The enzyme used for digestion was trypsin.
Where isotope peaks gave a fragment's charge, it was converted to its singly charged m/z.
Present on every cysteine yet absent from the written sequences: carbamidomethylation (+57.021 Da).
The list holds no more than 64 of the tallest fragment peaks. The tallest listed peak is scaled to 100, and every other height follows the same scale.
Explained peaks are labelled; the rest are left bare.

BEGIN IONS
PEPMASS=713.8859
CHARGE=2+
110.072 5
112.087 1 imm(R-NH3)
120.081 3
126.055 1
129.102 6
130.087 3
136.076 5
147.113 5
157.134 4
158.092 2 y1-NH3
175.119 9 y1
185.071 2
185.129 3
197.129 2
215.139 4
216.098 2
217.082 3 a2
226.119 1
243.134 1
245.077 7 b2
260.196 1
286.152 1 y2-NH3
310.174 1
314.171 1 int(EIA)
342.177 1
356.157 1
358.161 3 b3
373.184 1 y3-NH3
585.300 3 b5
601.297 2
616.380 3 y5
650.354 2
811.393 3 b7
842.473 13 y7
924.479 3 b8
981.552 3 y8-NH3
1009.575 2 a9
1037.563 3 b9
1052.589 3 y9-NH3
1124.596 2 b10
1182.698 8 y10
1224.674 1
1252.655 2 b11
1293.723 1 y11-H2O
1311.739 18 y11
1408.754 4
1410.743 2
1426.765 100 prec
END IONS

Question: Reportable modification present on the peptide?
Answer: No, none.

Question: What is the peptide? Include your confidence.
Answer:
1. DEIARPEILSQR (99%)

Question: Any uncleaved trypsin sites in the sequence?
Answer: No.

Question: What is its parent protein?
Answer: SFRICE_013364 (SFRICE_013364, A0A2H1WIY4, Spodoptera frugiperda), residues 1140 to 1151.